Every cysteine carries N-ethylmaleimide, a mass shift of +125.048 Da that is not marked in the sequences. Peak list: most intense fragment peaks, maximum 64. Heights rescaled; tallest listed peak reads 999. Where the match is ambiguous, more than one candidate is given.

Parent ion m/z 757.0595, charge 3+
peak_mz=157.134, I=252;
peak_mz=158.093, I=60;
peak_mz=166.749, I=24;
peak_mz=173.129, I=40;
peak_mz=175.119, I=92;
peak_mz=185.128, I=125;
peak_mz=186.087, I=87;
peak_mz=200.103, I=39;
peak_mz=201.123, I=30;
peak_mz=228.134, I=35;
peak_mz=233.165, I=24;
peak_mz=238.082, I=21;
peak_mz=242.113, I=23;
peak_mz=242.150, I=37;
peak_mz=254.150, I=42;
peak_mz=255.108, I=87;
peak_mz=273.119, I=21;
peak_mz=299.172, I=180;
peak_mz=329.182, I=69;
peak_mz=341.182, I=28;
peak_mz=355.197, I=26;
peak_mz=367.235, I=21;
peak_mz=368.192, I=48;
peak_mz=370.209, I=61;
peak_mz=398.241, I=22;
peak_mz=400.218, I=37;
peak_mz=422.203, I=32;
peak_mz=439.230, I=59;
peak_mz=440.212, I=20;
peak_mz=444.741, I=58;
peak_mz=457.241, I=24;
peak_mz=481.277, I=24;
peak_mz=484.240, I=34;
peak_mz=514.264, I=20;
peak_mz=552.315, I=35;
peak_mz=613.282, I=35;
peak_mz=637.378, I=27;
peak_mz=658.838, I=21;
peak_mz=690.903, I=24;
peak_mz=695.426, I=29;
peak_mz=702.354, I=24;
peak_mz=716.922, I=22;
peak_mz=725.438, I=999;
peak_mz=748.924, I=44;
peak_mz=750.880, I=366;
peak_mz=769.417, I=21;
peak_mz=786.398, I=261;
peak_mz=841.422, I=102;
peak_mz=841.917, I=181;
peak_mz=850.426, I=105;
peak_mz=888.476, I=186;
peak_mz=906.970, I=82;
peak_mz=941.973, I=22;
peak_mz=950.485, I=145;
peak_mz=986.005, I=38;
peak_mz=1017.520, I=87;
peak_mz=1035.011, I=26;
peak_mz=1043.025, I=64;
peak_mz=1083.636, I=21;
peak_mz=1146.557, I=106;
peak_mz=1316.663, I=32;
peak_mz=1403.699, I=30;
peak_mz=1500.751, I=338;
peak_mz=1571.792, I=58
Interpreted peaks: y1 (175.119); y6 (888.476); y6++ (444.741); y7 (1017.520); y8 (1146.557); y10 (1316.663); y10++ (658.838); y11 (1403.699); y11++ (702.354); y12 (1500.751); y12++ (750.880); y13 (1571.792); y13++ (786.398); y14++ (850.426); y15++ (906.970); y16++ (950.485); y17++ (986.005); y18++ (1043.025); b2 (185.128); b3 (299.172); b4 (370.209); b5 (457.241); b8 (769.417); y1-NH3 (158.093); y14-H2O++ (841.422); y14-NH3++ (841.917); y16-NH3++ (941.973); b5-H2O (439.230); b5-NH3 (440.212); b6-H2O (552.315); a2 (157.134); int(SI-CO) (173.129); int(NA) (186.087); int(QA) (200.103); int(SI) (201.123); int(LN) (228.134); int(PSG) (242.113); int(IQ) (242.150); int(NAS-H2O) (255.108); int(NAS) (273.119); int(SIQ) (329.182); int(PSGL) (355.197); int(ASIQ) (400.218); int(PSGLE) (484.240); int(PSGLEE) (613.282)
Best candidate: ALNASIQAPSGLEEPCFLKR
Posterior probability: 0.99
Could also be: none found
Molecular formula: C100H161N27O31S; Mass error: -0.3 ppm; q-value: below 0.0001; Measured neutral mass: 2268.157 Da; Residues the ladder does not order: A1-L2, G11-L12, P15-K19

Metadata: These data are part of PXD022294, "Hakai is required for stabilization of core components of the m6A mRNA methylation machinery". Sample from Drosophila melanogaster. Conditions of this sample: strain: S2R+; material: cells; genotype: control knockdown (lacZ dsRNA). Cleavage enzyme: trypsin. The mass spectrometer used was Q Exactive Plus, with HCD as the fragmentation method.